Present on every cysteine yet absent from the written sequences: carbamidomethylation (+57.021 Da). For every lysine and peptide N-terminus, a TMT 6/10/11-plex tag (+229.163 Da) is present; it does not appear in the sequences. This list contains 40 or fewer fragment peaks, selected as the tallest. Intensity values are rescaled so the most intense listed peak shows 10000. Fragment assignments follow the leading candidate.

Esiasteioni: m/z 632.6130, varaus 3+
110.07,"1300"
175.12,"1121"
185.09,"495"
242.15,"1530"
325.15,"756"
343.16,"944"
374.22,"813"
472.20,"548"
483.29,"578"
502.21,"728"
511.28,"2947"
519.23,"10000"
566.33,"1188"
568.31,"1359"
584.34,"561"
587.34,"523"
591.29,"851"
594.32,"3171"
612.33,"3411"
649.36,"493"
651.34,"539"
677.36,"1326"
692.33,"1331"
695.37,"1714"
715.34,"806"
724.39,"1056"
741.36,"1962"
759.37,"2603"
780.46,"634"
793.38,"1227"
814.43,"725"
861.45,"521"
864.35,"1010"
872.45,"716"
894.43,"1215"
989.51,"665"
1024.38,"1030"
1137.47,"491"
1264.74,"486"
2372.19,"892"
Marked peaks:
* 175.12 = y1
* 519.23 = y4
* 864.35 = y7
* 1024.38 = y8
* 1137.47 = y9
* 374.22 = b2
* 511.28 = b3
* 612.33 = b4
* 759.37 = b5
* 872.45 = b6
* 502.21 = y4-NH3
* 594.32 = b4-H2O
* 695.37 = b5-CH4SO
* 741.36 = b5-H2O
* 483.29 = a3
* 584.34 = a4
* 110.07 = immonium H
Candidates, best first:
  GSHTM[+15.9949]LCTEDPCSR (very strong)
Chemical formula: C71[13C]4H123N22[15N]O28S3 | Theoretical neutral mass: 1894.8175 Da | Error: -0.2 ppm | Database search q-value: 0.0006 | Source protein: Desmoglein-3 (DSG3, P32926) | Protein positions: 984-997 | Protein's organism: Homo sapiens | Neutral mass: 1894.817 Da

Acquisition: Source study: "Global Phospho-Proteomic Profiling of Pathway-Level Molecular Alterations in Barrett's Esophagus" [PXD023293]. The biological material was derived from Homo sapiens. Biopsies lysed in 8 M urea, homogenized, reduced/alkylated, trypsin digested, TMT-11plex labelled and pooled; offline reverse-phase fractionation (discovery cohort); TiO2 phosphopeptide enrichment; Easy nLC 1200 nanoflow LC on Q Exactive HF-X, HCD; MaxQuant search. Experimental condition: material: esophageal biopsy; multiplexed: Barrett's esophagus, paired adjacent normal and non-Barrett's control biopsies. Digestion of the proteins employed trypsin. The measurements were made on Q Exactive HF-X. The peak lists were processed by MaxQuant, which moves fragments of known charge to their 1+ m/z.